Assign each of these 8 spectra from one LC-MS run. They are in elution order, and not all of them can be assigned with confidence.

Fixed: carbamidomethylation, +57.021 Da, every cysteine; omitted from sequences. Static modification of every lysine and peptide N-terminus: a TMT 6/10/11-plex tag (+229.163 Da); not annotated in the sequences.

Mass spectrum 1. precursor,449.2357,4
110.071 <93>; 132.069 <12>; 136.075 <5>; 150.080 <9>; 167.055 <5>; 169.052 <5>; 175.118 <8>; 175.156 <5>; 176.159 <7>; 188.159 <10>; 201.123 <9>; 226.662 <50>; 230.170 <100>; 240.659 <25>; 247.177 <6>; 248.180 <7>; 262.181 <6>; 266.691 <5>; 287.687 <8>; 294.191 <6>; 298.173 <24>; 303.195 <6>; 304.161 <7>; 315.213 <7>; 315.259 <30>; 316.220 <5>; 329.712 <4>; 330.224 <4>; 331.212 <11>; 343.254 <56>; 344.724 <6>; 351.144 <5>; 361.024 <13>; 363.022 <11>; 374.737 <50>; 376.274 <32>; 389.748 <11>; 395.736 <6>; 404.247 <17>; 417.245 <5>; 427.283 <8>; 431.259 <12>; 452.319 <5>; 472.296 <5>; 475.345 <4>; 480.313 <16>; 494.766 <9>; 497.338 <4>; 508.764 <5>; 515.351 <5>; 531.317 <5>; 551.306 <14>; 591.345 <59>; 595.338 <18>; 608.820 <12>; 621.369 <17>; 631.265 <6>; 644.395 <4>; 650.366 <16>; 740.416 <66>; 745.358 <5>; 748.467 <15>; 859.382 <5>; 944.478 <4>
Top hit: IHDIS(+79.97)EEERK (99%)
Modified residues: phosphorylation on S5
Monoisotopic mass: 1792.9126 Da
Protein's organism: Homo sapiens
Labelled peaks: 230.170 -> intact tag, 110.071 -> H immonium, 343.254 -> b1+, 376.274 -> y1+, 315.259 -> a1+, 240.659 -> b2++, 298.173 -> b3++, 595.338 -> b3+, 480.313 -> b2+, 551.306 -> y7-H3PO4++, 608.820 -> y8-H3PO4++, 331.212 -> y3++, 494.766 -> y6-H3PO4++, 395.736 -> y4++, 515.351 -> y2-NH3+, 452.319 -> a2+, 266.691 -> y2++, 644.395 -> y3-NH3+

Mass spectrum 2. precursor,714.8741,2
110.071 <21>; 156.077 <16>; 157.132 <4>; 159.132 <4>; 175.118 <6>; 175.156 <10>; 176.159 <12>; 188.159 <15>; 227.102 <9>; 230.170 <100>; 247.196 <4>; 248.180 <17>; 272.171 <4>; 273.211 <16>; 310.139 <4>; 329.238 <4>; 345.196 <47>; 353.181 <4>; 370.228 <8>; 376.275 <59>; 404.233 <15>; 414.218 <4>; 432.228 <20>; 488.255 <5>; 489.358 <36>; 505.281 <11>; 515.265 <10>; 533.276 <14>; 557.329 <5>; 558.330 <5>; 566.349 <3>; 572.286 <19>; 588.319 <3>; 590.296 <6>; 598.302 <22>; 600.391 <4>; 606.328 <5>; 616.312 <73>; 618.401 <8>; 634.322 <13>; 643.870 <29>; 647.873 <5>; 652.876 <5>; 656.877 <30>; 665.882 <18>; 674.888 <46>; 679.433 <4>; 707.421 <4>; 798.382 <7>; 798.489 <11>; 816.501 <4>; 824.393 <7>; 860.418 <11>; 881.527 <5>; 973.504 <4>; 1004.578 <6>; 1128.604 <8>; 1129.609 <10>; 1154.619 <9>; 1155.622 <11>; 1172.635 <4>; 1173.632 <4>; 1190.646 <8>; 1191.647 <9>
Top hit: DSTT(+79.97)PEIK (95%)
Modified residues: phosphorylation on T4
Monoisotopic mass: 1427.7315 Da
Protein's organism: Homo sapiens
Labelled peaks: 230.170 -> intact tag, 616.312 -> b4-H3PO4+, 376.275 -> y1+, 345.196 -> b1+, 489.358 -> y2+, 432.228 -> b2+, 665.882 -> parent-H3PO4++, 404.233 -> a2+, 533.276 -> b3+, 505.281 -> a3+, 798.489 -> y5-H3PO4+, 515.265 -> b3-H2O+, 618.401 -> y3+, 414.218 -> b2-H2O+, 600.391 -> y3-H2O+

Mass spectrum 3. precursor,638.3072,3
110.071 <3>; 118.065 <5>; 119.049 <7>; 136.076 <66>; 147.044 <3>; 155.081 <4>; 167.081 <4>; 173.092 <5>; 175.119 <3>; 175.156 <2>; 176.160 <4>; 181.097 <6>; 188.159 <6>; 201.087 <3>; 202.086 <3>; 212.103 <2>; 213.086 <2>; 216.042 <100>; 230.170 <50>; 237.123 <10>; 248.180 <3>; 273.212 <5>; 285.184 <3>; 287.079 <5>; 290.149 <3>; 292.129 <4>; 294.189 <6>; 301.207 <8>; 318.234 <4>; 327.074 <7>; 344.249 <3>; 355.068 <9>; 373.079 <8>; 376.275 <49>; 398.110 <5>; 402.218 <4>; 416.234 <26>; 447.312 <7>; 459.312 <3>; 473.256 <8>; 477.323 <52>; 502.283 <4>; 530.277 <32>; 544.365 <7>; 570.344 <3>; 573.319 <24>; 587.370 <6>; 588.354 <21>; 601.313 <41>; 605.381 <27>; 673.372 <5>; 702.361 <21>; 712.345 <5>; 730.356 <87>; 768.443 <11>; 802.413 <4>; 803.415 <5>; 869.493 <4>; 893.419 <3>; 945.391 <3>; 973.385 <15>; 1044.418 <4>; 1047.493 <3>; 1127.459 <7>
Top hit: ADGGAEY(+79.97)ATYQTK (98%)
Modified residues: phosphorylation on Y7
Monoisotopic mass: 1911.9021 Da
Labelled peaks: 216.042 -> Y(ph) immonium, 730.356 -> b6+, 136.076 -> Y immonium, 477.323 -> y2+, 230.170 -> intact tag, 376.275 -> y1+, 601.313 -> b5+, 530.277 -> b4+, 605.381 -> y3+, 416.234 -> b2+, 573.319 -> a5+, 702.361 -> a6+, 588.354 -> y3-NH3+, 973.385 -> b7+, 768.443 -> y4+, 355.068 -> internal EY(+79.97)-H2O, 301.207 -> b1+, 373.079 -> internal EY(+79.97), 473.256 -> b3+, 1127.459 -> b9-H2O+, 294.189 -> y3-H2O++, 587.370 -> y3-H2O+, 273.212 -> a1+, 712.345 -> b6-H2O+, 173.092 -> internal AT, 1044.418 -> b8+, 869.493 -> y5+, 292.129 -> internal YQ, 155.081 -> internal AT-H2O, 502.283 -> a4+, 945.391 -> a7+, 459.312 -> y2-H2O+, 201.087 -> internal AE

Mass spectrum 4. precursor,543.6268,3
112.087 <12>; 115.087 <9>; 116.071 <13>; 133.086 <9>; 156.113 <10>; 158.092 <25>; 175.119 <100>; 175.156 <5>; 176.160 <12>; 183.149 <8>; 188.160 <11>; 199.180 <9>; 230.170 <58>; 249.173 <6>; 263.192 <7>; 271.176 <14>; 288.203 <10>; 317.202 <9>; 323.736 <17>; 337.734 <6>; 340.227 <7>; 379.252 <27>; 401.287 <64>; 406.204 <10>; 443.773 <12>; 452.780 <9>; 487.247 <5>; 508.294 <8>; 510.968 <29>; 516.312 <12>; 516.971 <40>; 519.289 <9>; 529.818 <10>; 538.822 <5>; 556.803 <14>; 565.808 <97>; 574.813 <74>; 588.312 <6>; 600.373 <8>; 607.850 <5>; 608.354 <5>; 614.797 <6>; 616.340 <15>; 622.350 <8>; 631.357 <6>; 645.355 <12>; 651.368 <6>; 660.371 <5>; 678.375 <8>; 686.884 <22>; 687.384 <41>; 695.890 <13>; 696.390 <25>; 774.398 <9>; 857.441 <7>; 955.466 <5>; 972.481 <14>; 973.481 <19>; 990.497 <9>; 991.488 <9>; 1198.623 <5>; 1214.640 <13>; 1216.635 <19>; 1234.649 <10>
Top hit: SKT(+79.97)EEDILR (99%)
Modified residues: phosphorylation on T3
Monoisotopic mass: 1627.8588 Da
Protein's organism: Homo sapiens
Labelled peaks: 175.119 -> y1+, 565.808 -> b6-H3PO4++, 401.287 -> y3+, 230.170 -> intact tag, 510.968 -> parent-H3PO4+++, 379.252 -> b3-H3PO4++, 158.092 -> y1-NH3+, 271.176 -> y2-NH3+, 516.312 -> y4+, 443.773 -> b4-H3PO4++, 645.355 -> y5+, 112.087 -> R-NH3 immonium, 288.203 -> y2+, 774.398 -> y6+, 317.202 -> b1+, 622.350 -> b7-H3PO4++, 508.294 -> b5-H3PO4++, 857.441 -> y7-H3PO4+, 337.734 -> b2++, 614.797 -> b6++, 608.354 -> y8-H3PO4++ iso1, 607.850 -> y8-H3PO4++

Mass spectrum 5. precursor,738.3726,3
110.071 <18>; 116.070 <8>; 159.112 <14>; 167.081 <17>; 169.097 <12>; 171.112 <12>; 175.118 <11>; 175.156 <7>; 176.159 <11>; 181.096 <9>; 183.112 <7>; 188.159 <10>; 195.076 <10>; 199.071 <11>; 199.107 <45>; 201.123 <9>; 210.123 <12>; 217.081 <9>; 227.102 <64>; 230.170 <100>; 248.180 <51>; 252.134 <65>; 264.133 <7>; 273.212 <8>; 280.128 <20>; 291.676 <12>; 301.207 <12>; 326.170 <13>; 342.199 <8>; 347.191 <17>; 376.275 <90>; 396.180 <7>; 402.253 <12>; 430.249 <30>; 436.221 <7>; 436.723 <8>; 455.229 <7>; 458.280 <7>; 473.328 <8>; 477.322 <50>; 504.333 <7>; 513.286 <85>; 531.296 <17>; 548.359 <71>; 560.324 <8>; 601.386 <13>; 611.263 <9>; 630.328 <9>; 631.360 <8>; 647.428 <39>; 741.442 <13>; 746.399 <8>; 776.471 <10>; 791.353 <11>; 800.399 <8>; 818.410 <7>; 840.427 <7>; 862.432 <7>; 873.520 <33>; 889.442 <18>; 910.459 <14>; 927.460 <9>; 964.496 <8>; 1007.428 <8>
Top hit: AET(+79.97)PTESVSEPEVATK (85%); AETPT(+79.97)ESVSEPEVATK (10%)
Same sequence; the site is what is uncertain.
Modified residues: phosphorylation on T3
Monoisotopic mass: 2212.0918 Da
Protein's organism: Homo sapiens
Labelled peaks under the best match: 230.170 -> intact tag, 376.275 -> y1+, 513.286 -> b3-H3PO4+, 548.359 -> y3+, 477.322 -> y2+, 647.428 -> y4+, 873.520 -> y6+, 430.249 -> b2+, 326.170 -> internal PEV, 301.207 -> b1+, 402.253 -> a2+, 791.353 -> b5-H2O+, 776.471 -> y5+, 927.460 -> b7-H3PO4+, 611.263 -> b3+, 1007.428 -> b7-H2O+, 273.212 -> a1+, 840.427 -> b6-H3PO4+

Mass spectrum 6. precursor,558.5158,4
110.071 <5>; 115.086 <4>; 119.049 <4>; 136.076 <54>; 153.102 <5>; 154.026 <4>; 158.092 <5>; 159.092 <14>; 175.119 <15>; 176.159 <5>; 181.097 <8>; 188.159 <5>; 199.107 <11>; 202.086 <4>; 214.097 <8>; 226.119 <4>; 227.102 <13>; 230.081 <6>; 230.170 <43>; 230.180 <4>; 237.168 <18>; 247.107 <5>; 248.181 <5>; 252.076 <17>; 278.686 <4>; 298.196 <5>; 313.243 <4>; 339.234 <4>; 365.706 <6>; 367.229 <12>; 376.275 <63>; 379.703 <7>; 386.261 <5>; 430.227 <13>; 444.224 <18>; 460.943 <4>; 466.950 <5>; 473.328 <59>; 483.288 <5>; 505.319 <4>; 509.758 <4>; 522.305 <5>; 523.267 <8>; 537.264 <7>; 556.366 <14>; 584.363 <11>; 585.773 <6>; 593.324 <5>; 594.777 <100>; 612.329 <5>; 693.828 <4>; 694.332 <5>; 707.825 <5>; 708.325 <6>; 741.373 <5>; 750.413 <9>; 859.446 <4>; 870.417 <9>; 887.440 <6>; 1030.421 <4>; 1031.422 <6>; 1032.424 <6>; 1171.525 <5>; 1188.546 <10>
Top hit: NREEEWDPEYT(+79.97)PK (98%)
Modified residues: phosphorylation on T11
Monoisotopic mass: 2230.0349 Da
Protein's organism: Homo sapiens
Labelled peaks: 594.777 -> b7++, 376.275 -> y1+, 473.328 -> y2+, 136.076 -> Y immonium, 230.170 -> intact tag, 444.224 -> b5++, 237.168 -> y2++, 159.092 -> W immonium, 556.366 -> y3-H3PO4+, 227.102 -> internal PE, 199.107 -> internal PE-CO, 1188.546 -> b7+, 870.417 -> b5-NH3+, 537.264 -> b6++, 379.703 -> b4++, 887.440 -> b5+, 585.773 -> b7-H2O++, 708.325 -> b9++ iso1, 707.825 -> b9++, 741.373 -> b4-NH3+, 1171.525 -> b7-NH3+, 483.288 -> b2-NH3+, 612.329 -> b3-NH3+, 278.686 -> y3-H3PO4++, 859.446 -> a5+

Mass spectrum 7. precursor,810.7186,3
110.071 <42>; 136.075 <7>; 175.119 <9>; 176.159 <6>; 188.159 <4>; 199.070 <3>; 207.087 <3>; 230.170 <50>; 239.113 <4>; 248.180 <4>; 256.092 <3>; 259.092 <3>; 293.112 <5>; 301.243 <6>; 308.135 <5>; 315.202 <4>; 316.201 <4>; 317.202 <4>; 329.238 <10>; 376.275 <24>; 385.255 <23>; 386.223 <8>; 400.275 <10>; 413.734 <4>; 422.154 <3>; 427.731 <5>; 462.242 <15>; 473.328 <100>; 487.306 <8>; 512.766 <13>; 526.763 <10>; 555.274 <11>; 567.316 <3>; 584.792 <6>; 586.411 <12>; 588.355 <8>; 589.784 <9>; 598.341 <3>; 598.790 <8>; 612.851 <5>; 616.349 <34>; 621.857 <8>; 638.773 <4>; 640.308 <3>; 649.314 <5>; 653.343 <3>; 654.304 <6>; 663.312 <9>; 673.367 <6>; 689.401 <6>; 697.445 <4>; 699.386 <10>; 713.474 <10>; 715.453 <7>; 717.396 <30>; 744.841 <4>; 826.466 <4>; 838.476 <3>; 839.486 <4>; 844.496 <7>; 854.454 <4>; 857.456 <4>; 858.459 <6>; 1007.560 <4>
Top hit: VASETHS(+79.97)EGSEYEELPK (99%)
Modified residues: phosphorylation on S7
Monoisotopic mass: 2429.1405 Da
Protein's organism: Homo sapiens
Labelled peaks: 473.328 -> y2+, 230.170 -> intact tag, 110.071 -> H immonium, 616.349 -> b4+, 717.396 -> b5+, 376.275 -> y1+, 462.242 -> b7-H3PO4++, 586.411 -> y3+, 555.274 -> b9-H3PO4++, 400.275 -> b2+, 329.238 -> b1+, 526.763 -> b8-H3PO4++, 699.386 -> b5-H2O+, 663.312 -> b11-H3PO4++, 487.306 -> b3+, 588.355 -> a4+, 598.790 -> b10-H3PO4++, 136.075 -> Y immonium, 715.453 -> y4+, 844.496 -> y5+, 689.401 -> a5+, 301.243 -> a1+, 427.731 -> b6++, 293.112 -> internal EY, 1007.560 -> y6+, 826.466 -> a6+, 638.773 -> b10-H2O++, 744.841 -> b12-H3PO4++, 239.113 -> internal TH, 854.454 -> b6+, 697.445 -> y4-H2O+, 598.341 -> b4-H2O+, 422.154 -> internal EYE, 259.092 -> internal EE

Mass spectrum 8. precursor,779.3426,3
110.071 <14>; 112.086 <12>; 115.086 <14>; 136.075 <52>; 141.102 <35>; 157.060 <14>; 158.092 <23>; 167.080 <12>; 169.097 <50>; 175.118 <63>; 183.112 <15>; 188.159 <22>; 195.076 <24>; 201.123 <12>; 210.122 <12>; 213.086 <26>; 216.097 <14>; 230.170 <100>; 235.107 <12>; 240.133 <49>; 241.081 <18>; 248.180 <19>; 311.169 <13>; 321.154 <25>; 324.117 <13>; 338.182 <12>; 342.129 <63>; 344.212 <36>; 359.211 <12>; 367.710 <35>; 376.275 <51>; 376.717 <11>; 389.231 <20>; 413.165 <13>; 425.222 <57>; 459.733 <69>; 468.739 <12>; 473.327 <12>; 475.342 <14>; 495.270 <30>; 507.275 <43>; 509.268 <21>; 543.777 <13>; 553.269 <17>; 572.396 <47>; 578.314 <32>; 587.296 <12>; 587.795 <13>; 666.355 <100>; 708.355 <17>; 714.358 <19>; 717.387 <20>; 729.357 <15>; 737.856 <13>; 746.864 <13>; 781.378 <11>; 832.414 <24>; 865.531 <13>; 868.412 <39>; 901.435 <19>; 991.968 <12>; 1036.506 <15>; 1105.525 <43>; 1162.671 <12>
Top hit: NYARDS(+79.97)VSS(+79.97)VSDISQYR (80%); NYARDS(+79.97)VS(+79.97)SVSDISQYR (15%)
Same sequence; the site is what is uncertain.
Protein's organism: Homo sapiens
Labelled peaks under the best match: 230.170 -> intact tag, 666.355 -> y5+, 459.733 -> b6-H3PO4++, 175.118 -> y1+, 425.222 -> b5++, 136.075 -> Y immonium, 507.275 -> b2+, 868.412 -> y7+, 344.212 -> b1+, 367.710 -> b4++, 578.314 -> b3+, 321.154 -> y2-NH3+, 832.414 -> b5-NH3+, 158.092 -> y1-NH3+, 509.268 -> b7-H3PO4++, 717.387 -> b4-NH3+, 553.269 -> y4+, 183.112 -> internal IS-H2O, 1036.506 -> y9-H3PO4+, 216.097 -> internal SQ, 235.107 -> internal YA, 112.086 -> R-NH3 immonium, 201.123 -> internal IS, 338.182 -> y2+, 781.378 -> y6+

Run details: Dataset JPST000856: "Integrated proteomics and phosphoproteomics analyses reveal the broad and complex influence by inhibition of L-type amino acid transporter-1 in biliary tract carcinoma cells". Organism: Homo sapiens. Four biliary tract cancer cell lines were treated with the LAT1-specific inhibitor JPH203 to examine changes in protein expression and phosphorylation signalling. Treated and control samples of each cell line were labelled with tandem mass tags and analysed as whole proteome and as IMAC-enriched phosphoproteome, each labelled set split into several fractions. Sample conditions: strain: KKU-213; material: biliary tract cancer cells; extract: IMAC phosphopeptide enrichment. Peptides were generated by digestion with trypsin. Measurements were performed with Q Exactive as the instrument.